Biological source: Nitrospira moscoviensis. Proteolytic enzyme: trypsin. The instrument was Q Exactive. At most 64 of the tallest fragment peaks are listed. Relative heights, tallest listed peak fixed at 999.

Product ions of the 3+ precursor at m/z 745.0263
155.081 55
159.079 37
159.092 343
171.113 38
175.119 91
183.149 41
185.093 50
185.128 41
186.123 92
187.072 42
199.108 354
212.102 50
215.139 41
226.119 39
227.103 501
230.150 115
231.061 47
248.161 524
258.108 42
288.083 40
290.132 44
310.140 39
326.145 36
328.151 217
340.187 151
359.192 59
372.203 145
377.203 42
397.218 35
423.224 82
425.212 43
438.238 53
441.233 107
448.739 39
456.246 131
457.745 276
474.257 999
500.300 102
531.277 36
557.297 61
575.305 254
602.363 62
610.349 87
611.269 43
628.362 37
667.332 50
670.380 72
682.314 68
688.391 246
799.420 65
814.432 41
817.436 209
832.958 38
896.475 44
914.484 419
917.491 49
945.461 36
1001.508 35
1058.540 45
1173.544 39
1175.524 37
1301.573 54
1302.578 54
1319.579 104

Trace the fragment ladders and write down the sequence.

Precursor at m/z 745.0263 and 3+, hence neutral mass 2232.057 Da.

The y ladder begins at 19.018 (water plus a proton) and is read from the C-terminus:
y2 248.161: +229.143 = perhaps K + T (order unknown)
y3 377.203: +129.042 = E
y4 474.257: +97.054 = P
y5 575.305: +101.048 = T
y6 688.391: +113.086 = L/I
y7 817.436: +129.045 = E
y8 914.484: +97.048 = P
y9 1001.508: +87.024 = S
y10 1058.540: +57.032 = G
Remaining mass between the last y ion and MH+: 1174.52 = unidentified residues

b ladder from the N-terminus, baseline proton = 1.007:
b2 186.123: +185.116 = perhaps G + K (order unknown)
b3 372.203: +186.080 = W
b4 500.300: +128.097 = K
b5 628.362: +128.062 = Q
b6 814.432: +186.070 = W
b? 1175.524: +361.092 = unidentified residues
b? 1319.579: +144.055 = perhaps G + S (order unknown)

Putting the steps together: [185.116]WKQW[361.092]GSPELTPE[229.143]. This is not a full sequence. Each L may be isoleucine.

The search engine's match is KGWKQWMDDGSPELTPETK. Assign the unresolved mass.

185.116 Da is KG, whose residues add up to 185.116.
361.092 Da is MDD, whose residues add up to 361.094.
229.143 Da is TK, whose residues add up to 229.143.
Total: 2232.052 Da calculated, 2232.057 Da from the precursor.

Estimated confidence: 99%
Identified fragments: y4 (474.257), y2 (248.161), int(PE) (227.103), y8 (914.484), int(TP) (199.108), Imm-W (159.092), y8^2+ (457.745), y5 (575.305), y6 (688.391), int(TPE) (328.151), y7 (817.436), int(PEL) (340.187), b3 (372.203), y4-H2O (456.246), y2-H2O (230.150), int(PELT) (441.233), b11 (1319.579), b4 (500.300), b2 (186.123), b5-H2O (610.349), y6-H2O (670.380), y7-H2O (799.420), y5-H2O (557.297), y3-H2O (359.192), b11-NH3 (1302.578), b11-H2O (1301.573), int(SP) (185.093), int(PELTPE) (667.332), int(DD) (231.061), y10 (1058.540), y8-H2O (896.475), y3 (377.203), int(LT) (215.139), b6 (814.432), int(DDG) (288.083), int(TPE-H2O) (310.140), y8-H2O^2+ (448.739), int(TP-CO) (171.113), b5 (628.362), b9 (1175.524), y9 (1001.508)